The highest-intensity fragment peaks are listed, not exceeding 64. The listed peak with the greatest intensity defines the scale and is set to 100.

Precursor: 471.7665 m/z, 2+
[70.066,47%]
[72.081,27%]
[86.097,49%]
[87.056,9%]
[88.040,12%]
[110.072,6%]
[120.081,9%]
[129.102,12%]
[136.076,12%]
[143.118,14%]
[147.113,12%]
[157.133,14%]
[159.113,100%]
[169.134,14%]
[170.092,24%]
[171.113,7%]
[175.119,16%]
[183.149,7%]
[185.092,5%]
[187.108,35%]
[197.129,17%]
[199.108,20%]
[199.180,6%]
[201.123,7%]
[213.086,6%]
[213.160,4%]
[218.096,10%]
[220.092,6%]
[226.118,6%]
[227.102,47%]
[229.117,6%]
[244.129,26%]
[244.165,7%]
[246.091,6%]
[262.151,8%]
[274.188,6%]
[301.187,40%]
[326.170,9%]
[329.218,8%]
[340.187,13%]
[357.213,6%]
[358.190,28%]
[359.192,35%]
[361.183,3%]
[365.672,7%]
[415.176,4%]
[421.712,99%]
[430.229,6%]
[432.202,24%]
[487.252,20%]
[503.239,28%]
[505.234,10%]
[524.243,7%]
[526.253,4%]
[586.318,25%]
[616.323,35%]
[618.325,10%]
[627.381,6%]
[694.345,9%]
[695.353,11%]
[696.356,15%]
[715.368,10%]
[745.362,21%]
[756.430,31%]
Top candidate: SVGIVGAPDK (0.99)
Modified residues: none; Elemental formula: C41H71N11O14; Calculated monoisotopic mass: 941.5182 Da; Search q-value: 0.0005; Precursor neutral mass: 941.518 Da
Fragment matches:
70.07: imm. P
72.08: imm. V
86.10: imm. L/I
88.04: imm. D
129.10: y1-H2O
147.11: y1
159.11: a2
187.11: b2
226.12: b3-H2O
244.13: b3
329.22: a4
357.21: b4
359.19: y3
430.23: y4
487.25: y5
586.32: y6
756.43: y8
Probable second peptide in the scan: VPEIAPC(+57.02)R (2+, m/z 471.25): y1 175.12, b2 197.13, b3 326.17, y3 432.20, y4 503.24, y5 616.32, y6 745.36

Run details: Sample species: Psylliodes chrysocephalus. Digestion: trypsin. Fragment spectra were generated by HCD and measured on Q Exactive.